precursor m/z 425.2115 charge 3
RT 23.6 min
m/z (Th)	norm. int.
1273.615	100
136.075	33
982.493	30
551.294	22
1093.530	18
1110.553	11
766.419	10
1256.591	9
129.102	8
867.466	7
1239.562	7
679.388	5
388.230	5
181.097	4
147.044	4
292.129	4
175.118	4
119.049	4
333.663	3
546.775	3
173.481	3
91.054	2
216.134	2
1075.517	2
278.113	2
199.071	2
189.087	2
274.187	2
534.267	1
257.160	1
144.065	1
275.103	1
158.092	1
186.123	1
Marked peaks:
175.118  y1 +R
274.187  y2 +V
388.230  y3 +N
551.294  y4 +Y
679.388  y5 +K
766.419  y6 +S
867.466  y7 +T
982.493  y8 +D
1110.553  y9 +Q
292.129  b2 +YQ
158.092  y1-NH3
257.160  y2-NH3
534.267  y4-NH3
1093.530  y9-NH3
546.775  y9-H2O(2+)
275.103  b2-NH3
1273.615  p
189.087  int TS
216.134  int SK
278.113  int YN
136.075  Y immonium
Top candidate: YQDTSKYNVR
Match probability: 99%
Mods: none; Chemical formula: C55H84N16O19; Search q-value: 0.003; Species: Homo sapiens; Neutral mass: 1272.613 Da

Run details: The sample was taken from Homo sapiens. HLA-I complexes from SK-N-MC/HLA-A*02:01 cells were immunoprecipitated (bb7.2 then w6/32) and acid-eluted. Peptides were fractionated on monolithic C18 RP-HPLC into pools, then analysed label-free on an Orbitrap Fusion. Experimental condition: run type: fraction series; strain: SK-N-MC expressing HLA-A*02:01; material: cells; health: Ewing sarcoma; treatment: untreated; extract: HLA class I peptides (bb7.2 immunoprecipitation); fraction: 9. A protease was not used on the sample before the peptides were measured. Tandem mass spectra were obtained on Orbitrap Fusion.